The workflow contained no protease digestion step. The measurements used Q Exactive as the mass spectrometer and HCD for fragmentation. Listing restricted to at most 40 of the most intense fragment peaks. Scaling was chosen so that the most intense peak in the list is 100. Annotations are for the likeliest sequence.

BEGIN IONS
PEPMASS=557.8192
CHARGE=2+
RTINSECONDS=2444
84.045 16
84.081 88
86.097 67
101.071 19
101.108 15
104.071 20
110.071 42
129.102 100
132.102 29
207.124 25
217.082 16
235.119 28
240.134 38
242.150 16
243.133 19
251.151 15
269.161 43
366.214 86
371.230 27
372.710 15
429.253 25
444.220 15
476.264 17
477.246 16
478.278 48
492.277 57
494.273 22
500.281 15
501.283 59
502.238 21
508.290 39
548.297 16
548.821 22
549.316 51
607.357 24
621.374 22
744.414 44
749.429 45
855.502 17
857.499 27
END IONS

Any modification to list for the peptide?
Nope.

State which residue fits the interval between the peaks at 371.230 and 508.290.
The spacing of 137.060 matches histidine (H), whose residue mass is 137.059.

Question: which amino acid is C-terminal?
L/I, leucine or isoleucine.

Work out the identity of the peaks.
y1+ = 132.102; y2+ = 269.161; y3+ = 366.214; y4+ = 494.273; y5+ = 607.357; y6+ = 744.414; y6++ = 372.710; y7+ = 857.499; y7++ = 429.253; b3+ = 371.230; b4+ = 508.290; b5+ = 621.374; b6+ = 749.429; b8++ = 492.277; y2-H2O+ = 251.151; y4-H2O+ = 476.264; y4-NH3+ = 477.246; b2-H2O+ = 240.134; a1+ = 101.108; p-H2O++ = 548.821; int PH-CO = 207.124; int PH = 235.119; int IQ = 242.150; int EI = 243.133; E-H2O immonium = 84.045; K-NH3 immonium = 84.081; L/I immonium = 86.097; Q immonium = 101.071; H immonium = 110.071

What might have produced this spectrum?
KEIHIQPHL
ID confidence: probable, 90%

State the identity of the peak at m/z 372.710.
The annotation at m/z 372.710 is y6++, which stands for the last 6 residues (HIQPHL), charge 2+.

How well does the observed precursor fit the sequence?
Error -5.0 ppm vs. calculated m/z 557.8220.

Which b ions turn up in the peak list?
b3, b4, b5, b6 and b8.

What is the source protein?
Dual E2 ubiquitin-conjugating enzyme/E3 ubiquitin-protein ligase BIRC6 (BIRC6, Q9NR09), residues 3221 to 3229.